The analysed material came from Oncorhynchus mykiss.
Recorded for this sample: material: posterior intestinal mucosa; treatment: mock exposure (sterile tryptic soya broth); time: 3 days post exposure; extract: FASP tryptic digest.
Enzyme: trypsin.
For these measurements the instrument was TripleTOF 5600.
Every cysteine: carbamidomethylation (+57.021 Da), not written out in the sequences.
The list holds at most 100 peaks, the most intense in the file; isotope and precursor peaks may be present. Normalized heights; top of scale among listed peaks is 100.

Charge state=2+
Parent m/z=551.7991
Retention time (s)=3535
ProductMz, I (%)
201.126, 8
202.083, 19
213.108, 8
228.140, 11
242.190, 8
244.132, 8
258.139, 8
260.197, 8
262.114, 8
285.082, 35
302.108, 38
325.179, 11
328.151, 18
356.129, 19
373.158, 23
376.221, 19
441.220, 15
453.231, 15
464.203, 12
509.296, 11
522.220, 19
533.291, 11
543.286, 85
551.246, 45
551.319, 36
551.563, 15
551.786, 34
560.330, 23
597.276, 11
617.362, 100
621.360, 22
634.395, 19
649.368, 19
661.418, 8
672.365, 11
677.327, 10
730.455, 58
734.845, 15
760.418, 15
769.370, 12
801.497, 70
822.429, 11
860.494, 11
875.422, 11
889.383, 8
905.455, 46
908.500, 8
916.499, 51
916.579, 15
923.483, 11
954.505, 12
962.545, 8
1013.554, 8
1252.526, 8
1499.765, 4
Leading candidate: WDALGALTQK
How sure: 0.99
Alternatives: none
Formula: C50H79N13O15
Monoisotopic mass: 1101.5819 Da
Bond coverage: 6 of 9
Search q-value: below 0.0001
Order not shown by the fragments: A6-L7, T8-K10
Fragment annotation:
ion	m/z
b2	302.108
b3	373.158
y3	376.221
prec-NH3 2+	543.286
y5	560.330
y6	617.362
y7	730.455
y8	801.497
y9	916.499